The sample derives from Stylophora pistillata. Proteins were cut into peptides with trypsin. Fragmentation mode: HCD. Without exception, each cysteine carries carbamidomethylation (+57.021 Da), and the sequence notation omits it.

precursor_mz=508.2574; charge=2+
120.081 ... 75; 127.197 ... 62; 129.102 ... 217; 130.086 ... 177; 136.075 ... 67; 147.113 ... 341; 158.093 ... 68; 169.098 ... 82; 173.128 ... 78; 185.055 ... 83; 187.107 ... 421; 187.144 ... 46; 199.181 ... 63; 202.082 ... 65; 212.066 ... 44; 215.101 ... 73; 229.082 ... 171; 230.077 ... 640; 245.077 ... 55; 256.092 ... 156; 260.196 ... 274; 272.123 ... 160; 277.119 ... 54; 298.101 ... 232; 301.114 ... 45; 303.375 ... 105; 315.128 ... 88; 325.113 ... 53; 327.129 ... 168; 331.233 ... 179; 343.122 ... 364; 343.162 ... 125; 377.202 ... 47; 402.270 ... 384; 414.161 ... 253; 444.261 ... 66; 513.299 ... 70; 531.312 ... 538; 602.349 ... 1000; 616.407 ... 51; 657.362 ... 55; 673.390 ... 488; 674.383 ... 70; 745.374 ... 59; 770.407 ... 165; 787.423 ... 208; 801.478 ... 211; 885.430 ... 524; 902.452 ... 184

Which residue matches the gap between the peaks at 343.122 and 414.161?
The residue mass of alanine (A) is 71.037, which matches the gap of 71.039.

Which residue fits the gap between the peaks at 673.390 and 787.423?
Gap of 114.033 observed, consistent with residue mass 114.043 for asparagine (N).

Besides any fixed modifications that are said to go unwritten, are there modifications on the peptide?
Modified: yes (acetylation on the N-terminus).

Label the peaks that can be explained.
129.10 is y1-H2O | 130.09 is y1-NH3 | 147.11 is y1 | 202.08 is DN-CO internal | 229.08 is b2 | 230.08 is DN internal | 260.20 is y2 | 272.12 is AAE internal | 301.11 is DNA internal | 315.13 is a3 | 325.11 is b3-H2O | 331.23 is y3 | 343.12 is b3 | 343.16 is AAEA internal | 402.27 is y4 | 414.16 is b4 | 513.30 is y5-H2O | 531.31 is y5 | 602.35 is y6 | 673.39 is y7 | 770.41 is y8-NH3 | 787.42 is y8 | 885.43 is y9-NH3 | 902.45 is y9

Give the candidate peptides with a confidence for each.
(ac)-ADNAAEAALK (confidence 99%)